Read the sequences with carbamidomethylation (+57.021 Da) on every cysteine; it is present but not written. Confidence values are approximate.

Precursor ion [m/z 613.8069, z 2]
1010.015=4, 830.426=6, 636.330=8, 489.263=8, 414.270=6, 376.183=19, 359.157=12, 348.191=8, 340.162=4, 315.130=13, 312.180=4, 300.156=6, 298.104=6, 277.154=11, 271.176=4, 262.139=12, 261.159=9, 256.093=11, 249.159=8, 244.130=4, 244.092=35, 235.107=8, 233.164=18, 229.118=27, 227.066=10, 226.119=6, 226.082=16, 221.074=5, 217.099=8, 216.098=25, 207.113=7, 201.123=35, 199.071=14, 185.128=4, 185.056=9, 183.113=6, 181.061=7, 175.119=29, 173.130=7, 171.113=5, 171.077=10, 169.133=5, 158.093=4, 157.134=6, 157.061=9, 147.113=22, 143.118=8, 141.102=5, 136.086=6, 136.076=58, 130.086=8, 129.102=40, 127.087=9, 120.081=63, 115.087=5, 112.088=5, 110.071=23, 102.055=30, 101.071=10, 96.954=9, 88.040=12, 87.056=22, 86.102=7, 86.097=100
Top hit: NEAYLFINDK
Probability correct: 0.99
Modified residues: none
Formula: C56H83N13O18
Calculated mass: 1225.5979 Da
Precursor mass error: +1.1 ppm
Explained intensity: 65%
Neutral mass: 1225.599 Da
Peptide ends: one end was not made by the enzyme
Marked peaks: 86.097 imm(L/I); 87.056 a1; 88.040 imm(D); 102.055 imm(E); 120.081 imm(F); 129.102 y1-H2O; 130.086 y1-NH3; 136.076 imm(Y); 147.113 y1; 207.113 internal AY-CO; 216.098 a2; 217.099 a2 M+1; 226.082 b2-H2O; 227.066 b2-NH3; 233.164 internal LF-CO; 235.107 internal AY; 244.092 b2; 244.130 y2-H2O; 249.159 internal YL-CO; 261.159 internal LF; 262.139 y2; 277.154 internal YL; 298.104 b3-NH3; 315.130 b3; 348.191 internal AYL; 359.157 y3-NH3; 376.183 y3; 489.263 y4; 636.330 y5

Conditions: Digestion protease: trypsin. Spectra were acquired by HCD fragmentation.